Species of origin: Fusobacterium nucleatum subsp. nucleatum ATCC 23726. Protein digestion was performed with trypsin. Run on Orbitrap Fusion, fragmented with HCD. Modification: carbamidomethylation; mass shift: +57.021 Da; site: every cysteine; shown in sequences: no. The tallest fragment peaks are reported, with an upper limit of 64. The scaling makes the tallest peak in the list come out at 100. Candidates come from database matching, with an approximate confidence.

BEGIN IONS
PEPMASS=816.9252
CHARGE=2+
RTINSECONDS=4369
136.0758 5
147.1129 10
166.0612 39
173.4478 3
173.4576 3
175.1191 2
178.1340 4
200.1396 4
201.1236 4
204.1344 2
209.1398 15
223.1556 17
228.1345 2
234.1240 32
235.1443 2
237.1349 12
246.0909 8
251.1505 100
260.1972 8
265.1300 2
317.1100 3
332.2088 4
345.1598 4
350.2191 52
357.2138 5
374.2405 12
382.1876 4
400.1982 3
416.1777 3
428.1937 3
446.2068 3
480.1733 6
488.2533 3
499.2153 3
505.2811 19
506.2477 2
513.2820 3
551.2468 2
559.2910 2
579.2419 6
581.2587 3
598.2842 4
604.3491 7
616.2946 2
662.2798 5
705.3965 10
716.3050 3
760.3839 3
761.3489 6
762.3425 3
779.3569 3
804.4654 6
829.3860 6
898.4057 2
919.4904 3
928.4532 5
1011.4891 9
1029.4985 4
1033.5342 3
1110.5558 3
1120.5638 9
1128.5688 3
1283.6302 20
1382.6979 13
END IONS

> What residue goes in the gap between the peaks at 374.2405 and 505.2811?
The residue matching the gap of 131.0406 is methionine (M), residue mass 131.0405.

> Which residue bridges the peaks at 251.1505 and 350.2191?
That is a gap of 99.0686, so it matches valine (V) (residue mass 99.0684).

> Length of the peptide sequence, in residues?
It has 14 residues.

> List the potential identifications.
- IHVYSNDVTVMNIK [99%]

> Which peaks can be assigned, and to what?
136.08 (Y immonium), 147.11 (y1), 200.14 (int(NI-CO)), 201.12 (int(VT)), 209.14 (int(HV-CO)), 223.16 (a2), 228.13 (int(NI)), 237.13 (int(HV)), 246.09 (int(MN)), 251.15 (b2), 260.20 (y2), 317.11 (int(SND)), 332.21 (b3-H2O), 345.16 (int(VMN)), 350.22 (b3), 357.21 (y3-NH3), 374.24 (y3), 400.20 (int(HVY)), 416.18 (int(SNDV)), 446.21 (int(TVMN)), 480.17 (int(YSND)), 488.25 (y4-NH3), 505.28 (y4), 506.25 (b9-H2O++), 513.28 (b4), 604.35 (y5), 705.40 (y6), 760.38 (y13++), 804.47 (y7), 829.39 (b7), 919.49 (y8), 928.45 (b8), 1011.49 (b9-H2O), 1029.50 (b9), 1033.53 (y9), 1110.56 (b10-H2O), 1120.56 (y10), 1128.57 (b10), 1283.63 (y11), 1382.70 (y12)